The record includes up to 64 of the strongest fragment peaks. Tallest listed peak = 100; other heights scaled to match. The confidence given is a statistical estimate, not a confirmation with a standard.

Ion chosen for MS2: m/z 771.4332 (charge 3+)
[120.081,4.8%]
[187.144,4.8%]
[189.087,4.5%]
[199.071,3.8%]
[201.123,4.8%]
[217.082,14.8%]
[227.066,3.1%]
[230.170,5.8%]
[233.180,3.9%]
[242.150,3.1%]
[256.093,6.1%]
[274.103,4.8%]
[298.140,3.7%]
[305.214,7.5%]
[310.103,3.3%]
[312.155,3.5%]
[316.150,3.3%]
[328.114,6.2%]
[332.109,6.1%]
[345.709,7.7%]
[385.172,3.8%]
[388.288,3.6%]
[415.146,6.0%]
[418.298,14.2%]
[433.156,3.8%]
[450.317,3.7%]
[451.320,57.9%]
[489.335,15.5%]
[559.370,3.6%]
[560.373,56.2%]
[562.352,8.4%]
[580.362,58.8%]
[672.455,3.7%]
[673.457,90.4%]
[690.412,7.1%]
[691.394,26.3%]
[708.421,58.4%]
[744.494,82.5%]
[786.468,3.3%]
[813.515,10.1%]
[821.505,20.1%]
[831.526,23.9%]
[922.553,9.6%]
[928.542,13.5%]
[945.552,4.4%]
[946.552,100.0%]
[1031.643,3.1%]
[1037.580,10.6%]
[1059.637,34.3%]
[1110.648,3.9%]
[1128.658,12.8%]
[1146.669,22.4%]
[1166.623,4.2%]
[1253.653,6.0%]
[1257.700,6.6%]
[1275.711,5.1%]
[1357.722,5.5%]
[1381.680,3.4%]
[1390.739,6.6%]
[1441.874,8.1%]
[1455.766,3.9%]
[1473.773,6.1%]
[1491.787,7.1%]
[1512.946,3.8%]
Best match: [+304.2071]-LAALASDLSEDTLQEK[+304.2071] - confident, 99%
Monoisotopic mass: 2311.2768 Da
Matched intensity: 90%
Backbone bonds with an ion: 15 of 15
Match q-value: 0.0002
Precursor neutral mass: 2311.278 Da
Order not fixed by the main ion series: none
Peak identities:
* 189.087 = internal SE-CO
* 199.071 = internal SE-H2O
* 201.123 = internal LS
* 217.082 = internal SE
* 242.150 = internal LQ
* 256.093 = internal ASD-H2O
* 274.103 = internal ASD
* 298.140 = internal SDL-H2O
* 305.214 = intact tag
* 316.150 = internal SDL
* 332.109 = internal SED
* 345.709 = y3-H2O++
* 418.298 = b1
* 433.156 = internal SEDT
* 451.320 = y1
* 489.335 = b2
* 560.373 = b3
* 562.352 = y2-H2O
* 580.362 = y2
* 673.457 = b4
* 690.412 = y3-H2O
* 691.394 = y3-NH3
* 708.421 = y3
* 744.494 = b5
* 813.515 = b6-H2O
* 821.505 = y4
* 831.526 = b6
* 922.553 = y5
* 928.542 = b7-H2O
* 946.552 = b7
* 1031.643 = a8
* 1037.580 = y6
* 1059.637 = b8
* 1128.658 = b9-H2O
* 1146.669 = b9
* 1166.623 = y7
* 1253.653 = y8
* 1257.700 = b10-H2O
* 1275.711 = b10
* 1390.739 = b11
* 1473.773 = b12-H2O
* 1491.787 = b12

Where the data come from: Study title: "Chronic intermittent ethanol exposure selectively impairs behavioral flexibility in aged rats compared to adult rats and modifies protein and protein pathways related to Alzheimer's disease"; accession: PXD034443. Derived from Rattus norvegicus. Experimental condition: material: hippocampus; time: aged (70 weeks old at start); tmt mix: ethanol gavage and water gavage rats; fraction: 24. Proteins were proteolysed with trypsin. These spectra were measured on Q Exactive HF.